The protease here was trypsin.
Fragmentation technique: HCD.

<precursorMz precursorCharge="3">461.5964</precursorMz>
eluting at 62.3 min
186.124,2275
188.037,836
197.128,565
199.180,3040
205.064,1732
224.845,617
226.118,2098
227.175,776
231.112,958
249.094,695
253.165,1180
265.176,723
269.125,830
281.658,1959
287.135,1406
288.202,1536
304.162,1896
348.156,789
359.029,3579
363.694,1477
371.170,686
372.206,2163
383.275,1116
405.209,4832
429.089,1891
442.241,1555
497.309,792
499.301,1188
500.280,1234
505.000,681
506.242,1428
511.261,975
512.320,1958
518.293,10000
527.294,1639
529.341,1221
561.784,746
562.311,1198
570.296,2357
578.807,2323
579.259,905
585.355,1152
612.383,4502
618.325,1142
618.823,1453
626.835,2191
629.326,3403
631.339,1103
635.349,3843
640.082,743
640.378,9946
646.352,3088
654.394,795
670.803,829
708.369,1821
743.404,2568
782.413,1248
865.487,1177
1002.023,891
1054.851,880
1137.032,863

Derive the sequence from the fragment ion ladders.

The precursor's neutral mass is 1381.767 Da, given m/z 461.5964 and charge 3+.

y ions in order from the C-terminus, measured from water plus a proton (19.018):
y2 304.162: +285.144 = perhaps E + R, or V + W (order unknown)
y3 405.209: +101.047 = T
y4 518.293: +113.084 = L/I
y5 646.352: +128.059 = Q
y6 743.404: +97.052 = P
Last y ion to MH+: 639.37 = a stretch that the mass alone does not identify

b series | from N-terminus | start H+ (1.007):
b2 227.175: +226.168 = perhaps L/I + L/I
b3 383.275: +156.100 = R
b4 512.320: +129.045 = E
b5 640.378: +128.058 = Q
b7 865.487: +225.109 = perhaps P + Q (order unknown)

What the steps support is <gap 226.168>REQPQLT<gap 285.144>; they leave the rest open. I and L are not distinguished.

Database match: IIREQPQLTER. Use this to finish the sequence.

- II: calculated 226.168, observed 226.168
- ER: calculated 285.144, observed 285.144
Its calculated mass is 1381.768 Da, and the precursor gives 1381.767.

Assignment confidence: 99%
Assigned peaks: y(2) (304.162); y(3) (405.209); y(4) (518.293); y(5) (646.352); y(6) (743.404); y(6)^2+ (372.206); y(9)^2+ (578.807); y(10)^2+ (635.349); b(2) (227.175); b(3) (383.275); b(4) (512.320); b(5) (640.378); b(7) (865.487); y(2)-17 (287.135); y(4)-18 (500.280); y(5)-17 (629.326); y(6)-17^2+ (363.694); y(9)-17^2+ (570.296); y(10)-17^2+ (626.835); a(2) (199.180); a(5) (612.383); internal QP (226.118); internal REQP (511.261); internal IREQ (527.294)